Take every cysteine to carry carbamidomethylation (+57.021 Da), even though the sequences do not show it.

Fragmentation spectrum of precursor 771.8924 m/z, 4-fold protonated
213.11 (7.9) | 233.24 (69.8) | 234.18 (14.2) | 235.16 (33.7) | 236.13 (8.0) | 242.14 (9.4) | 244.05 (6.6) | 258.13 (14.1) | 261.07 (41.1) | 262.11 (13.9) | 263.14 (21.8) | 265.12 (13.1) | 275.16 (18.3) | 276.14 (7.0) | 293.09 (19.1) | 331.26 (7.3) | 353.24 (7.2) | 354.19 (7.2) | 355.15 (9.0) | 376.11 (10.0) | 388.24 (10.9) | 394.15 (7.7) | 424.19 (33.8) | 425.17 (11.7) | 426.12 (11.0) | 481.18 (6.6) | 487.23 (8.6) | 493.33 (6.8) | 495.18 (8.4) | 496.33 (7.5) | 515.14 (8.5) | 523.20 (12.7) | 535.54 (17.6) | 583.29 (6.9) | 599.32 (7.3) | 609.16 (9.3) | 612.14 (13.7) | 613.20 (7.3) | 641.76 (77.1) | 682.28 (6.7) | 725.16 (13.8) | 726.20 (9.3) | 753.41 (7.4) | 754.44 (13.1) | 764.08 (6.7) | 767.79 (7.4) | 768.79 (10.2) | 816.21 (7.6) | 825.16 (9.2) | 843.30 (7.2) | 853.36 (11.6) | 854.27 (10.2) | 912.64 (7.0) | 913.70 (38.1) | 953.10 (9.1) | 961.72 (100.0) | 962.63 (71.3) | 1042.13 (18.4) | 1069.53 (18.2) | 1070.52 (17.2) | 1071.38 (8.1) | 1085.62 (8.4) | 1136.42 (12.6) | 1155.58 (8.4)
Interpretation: FIYVYETSCPPCQEIKPELNEVIKK (prob. 90%)
Mods: only the fixed ones | Chemical formula: C140H218N32O42S2 | Monoisotopic mass: 3083.5348 Da | Precursor error: +1.9 ppm | Intensity explained: 36% | Bond coverage: 9 of 24 | Protein match: SPbeta prophage-derived disulfide bond formation protein A (bdbA, P68569) | Observed mass: 3083.540 Da | Order taken from the database: F1-I2, Y5-C9, P11-K16, P17-E21
Peak annotations: {"961.72": "y(16)++", "641.76": "y(16)+++", "261.07": "b(2)+", "424.19": "b(3)+", "275.16": "y(2)+", "1069.53": "y(9)+", "535.54": "y(9)++", "258.13": "y(2)-NH3+", "523.20": "b(4)+", "425.17": "b(3)+ M+1", "388.24": "y(3)+", "609.16": "y(15)+++", "487.23": "y(4)+", "495.18": "a(4)+"}

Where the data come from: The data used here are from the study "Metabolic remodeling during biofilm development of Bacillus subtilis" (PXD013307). This sample is of Bacillus subtilis subsp. subtilis NCIB 3610 = ATCC 6051 = DSM 10 origin. Sample conditions: strain: NCIB 3610; material: pellicle biofilm cells; time: 28 h. Digested with trypsin. The spectra were recorded with HCD fragmentation. Fragments were measured at unit resolution, so match them within 0.5 m/z.